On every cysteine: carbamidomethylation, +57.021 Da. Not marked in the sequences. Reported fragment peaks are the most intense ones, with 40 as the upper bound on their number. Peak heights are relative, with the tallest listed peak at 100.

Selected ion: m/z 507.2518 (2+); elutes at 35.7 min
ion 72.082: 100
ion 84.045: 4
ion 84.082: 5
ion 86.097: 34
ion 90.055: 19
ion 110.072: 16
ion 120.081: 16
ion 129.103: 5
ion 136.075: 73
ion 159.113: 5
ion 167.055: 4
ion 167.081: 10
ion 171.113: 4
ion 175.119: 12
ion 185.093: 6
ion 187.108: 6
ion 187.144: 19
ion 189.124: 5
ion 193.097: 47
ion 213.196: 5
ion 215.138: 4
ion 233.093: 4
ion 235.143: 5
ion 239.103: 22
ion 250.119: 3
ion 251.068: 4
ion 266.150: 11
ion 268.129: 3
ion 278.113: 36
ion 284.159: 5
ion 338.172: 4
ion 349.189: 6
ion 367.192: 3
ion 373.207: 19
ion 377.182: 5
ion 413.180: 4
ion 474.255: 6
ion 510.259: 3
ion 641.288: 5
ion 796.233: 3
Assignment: GGYVYTPSVA (99%)
Modified residues: none | Elemental formula: C47H68N10O15 | Calculated mass: 1012.4866 Da | Precursor error: +2.5 ppm | Taxon: Caulobacter vibrioides | Precursor neutral mass: 1012.489 Da | Specificity: one end was not made by the enzyme | Residues the ladder does not order: G1-Y3, P7-S8
What each peak is:
ion	m/z
imm(V)	72.082
y1	90.055
imm(Y)	136.075
SV-CO internal	159.113
PS-H2O internal	167.081
y2-H2O	171.113
PS internal	185.093
SV internal	187.108
y2	189.124
a3	250.119
PSV-H2O internal	266.150
b3	278.113
PSV internal	284.159
a4	349.189
y4	373.207
b4	377.182
y5	474.255
b6	641.288

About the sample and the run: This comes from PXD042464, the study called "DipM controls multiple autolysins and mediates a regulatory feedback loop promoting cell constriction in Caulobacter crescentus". Source organism: Caulobacter vibrioides. The sample: strain: NA1000 derivative; material: cells; extract: anti-FLAG co-immunoprecipitation after formaldehyde crosslinking. Digestion: trypsin. MS2 spectra: HCD, acquired on Q Exactive Plus.